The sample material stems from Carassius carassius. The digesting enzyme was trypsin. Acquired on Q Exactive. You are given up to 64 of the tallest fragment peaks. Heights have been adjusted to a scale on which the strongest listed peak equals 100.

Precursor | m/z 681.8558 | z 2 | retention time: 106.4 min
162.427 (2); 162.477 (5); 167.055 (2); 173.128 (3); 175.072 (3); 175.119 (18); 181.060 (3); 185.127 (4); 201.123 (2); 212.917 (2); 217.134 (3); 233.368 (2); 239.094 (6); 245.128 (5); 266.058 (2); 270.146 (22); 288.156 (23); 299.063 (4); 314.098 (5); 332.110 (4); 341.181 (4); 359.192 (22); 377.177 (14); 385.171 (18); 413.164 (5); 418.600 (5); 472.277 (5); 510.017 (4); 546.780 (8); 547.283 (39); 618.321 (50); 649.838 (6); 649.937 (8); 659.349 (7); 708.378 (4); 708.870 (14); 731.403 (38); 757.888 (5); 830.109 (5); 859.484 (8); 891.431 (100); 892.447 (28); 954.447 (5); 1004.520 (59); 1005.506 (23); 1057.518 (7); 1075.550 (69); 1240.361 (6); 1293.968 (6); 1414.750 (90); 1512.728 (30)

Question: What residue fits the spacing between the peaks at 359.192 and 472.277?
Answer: The two peaks differ by 113.085; this matches leucine or isoleucine (L/I), residue mass 113.084.

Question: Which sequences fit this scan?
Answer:
#1 SSLALC(cam)LAGLSDR (prob. 0.99)

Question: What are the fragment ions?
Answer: [(175.119, "y1"), (377.177, "y3"), (547.283, "y5"), (618.321, "y6"), (731.403, "y7"), (891.431, "y8"), (1004.520, "y9"), (1075.550, "y10"), (175.072, "b2"), (288.156, "b3"), (359.192, "b4"), (472.277, "b5"), (270.146, "b3-H2O"), (341.181, "b4-H2O"), (173.128, "int SL-CO"), (185.127, "int LA"), (201.123, "int SL")]

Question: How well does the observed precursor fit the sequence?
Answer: Against the calculated m/z of 681.8559, the error is -0.2 ppm.

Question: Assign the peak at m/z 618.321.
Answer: m/z 618.321, ion y6, the last 6 residues (AGLSDR), charge 1+.